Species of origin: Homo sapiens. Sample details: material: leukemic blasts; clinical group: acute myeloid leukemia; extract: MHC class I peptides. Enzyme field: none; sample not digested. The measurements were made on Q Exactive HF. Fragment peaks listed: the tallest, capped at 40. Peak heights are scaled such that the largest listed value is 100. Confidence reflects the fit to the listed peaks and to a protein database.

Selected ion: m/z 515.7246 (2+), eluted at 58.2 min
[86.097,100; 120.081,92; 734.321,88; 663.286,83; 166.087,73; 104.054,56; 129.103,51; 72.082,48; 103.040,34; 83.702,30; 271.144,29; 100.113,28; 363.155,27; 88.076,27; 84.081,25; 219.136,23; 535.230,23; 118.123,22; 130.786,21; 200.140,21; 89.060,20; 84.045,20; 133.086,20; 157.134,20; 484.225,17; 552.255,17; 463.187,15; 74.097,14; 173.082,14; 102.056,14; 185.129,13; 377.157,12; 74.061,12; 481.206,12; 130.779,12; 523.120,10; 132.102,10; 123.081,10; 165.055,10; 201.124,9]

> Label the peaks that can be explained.
166.087 = y1 +F | 377.157 = b3 +(pyro)-QQH | 535.230 = b5 +SA | 663.286 = b6 +Q | 734.321 = b7 +A | 84.045 = a1 | 104.054 = immonium M | 120.081 = immonium F

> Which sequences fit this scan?
(pyro)-QQHSAQAMF 99%